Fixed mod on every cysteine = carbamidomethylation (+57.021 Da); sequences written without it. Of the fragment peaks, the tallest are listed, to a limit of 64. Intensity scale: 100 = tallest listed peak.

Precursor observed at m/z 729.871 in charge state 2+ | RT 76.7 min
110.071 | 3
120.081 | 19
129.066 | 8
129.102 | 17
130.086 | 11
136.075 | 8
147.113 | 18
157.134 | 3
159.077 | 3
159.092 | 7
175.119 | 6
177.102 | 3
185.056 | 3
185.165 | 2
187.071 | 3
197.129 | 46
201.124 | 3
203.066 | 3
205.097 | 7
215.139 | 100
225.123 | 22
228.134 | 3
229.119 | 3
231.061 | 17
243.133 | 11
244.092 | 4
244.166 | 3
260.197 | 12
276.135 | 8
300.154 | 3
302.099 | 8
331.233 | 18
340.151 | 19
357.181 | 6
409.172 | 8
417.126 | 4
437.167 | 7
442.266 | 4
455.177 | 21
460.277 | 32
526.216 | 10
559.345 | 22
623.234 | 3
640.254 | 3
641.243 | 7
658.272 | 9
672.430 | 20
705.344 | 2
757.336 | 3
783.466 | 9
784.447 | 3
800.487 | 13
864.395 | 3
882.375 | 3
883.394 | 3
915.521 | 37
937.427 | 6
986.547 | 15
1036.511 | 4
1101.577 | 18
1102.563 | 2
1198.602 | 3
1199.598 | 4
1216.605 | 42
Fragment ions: 147.113 y1 +K, 260.197 y2 +L, 331.233 y3 +A, 460.277 y4 +E, 559.345 y5 +V, 672.430 y6 +L, 800.487 y7 +Q, 915.521 y8 +D, 986.547 y9 +A, 1101.577 y10 +D, 1216.605 y11 +D, 243.133 b2 +EI, 129.102 y1-H2O, 130.086 y1-NH3, 442.266 y4-H2O, 783.466 y7-NH3, 1198.602 y11-H2O, 225.123 b2-H2O, 340.151 b3-H2O, 455.177 b4-H2O, 526.216 b5-H2O, 641.243 b6-H2O, 882.375 b8-H2O, 215.139 a2, 159.077 DA-CO internal, 187.071 DA internal, 201.124 ID-CO internal, 203.066 DD-CO internal, 229.119 ID internal, 231.061 DD internal, 244.092 DQ internal, 300.154 VEA internal, 302.099 DDA internal, 417.126 DDAD internal, 1199.598 y11-H2O iso1
Peptide: EIDDADQLVEALK 0.99
PTMs: none
Formula: C62H103N15O25
Monoisotopic mass: 1457.7250 Da
Backbone bonds with an ion: 11 of 12
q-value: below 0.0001
Taxon: Solanum lycopersicum

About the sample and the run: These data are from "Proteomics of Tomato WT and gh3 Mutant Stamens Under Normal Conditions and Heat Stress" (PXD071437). The biological material was derived from Solanum lycopersicum. Recorded for this sample: strain: Micro-Tom; material: stamens from 10 mm floral buds. Proteins were subjected to digestion with trypsin. The measurements were made on Q Exactive.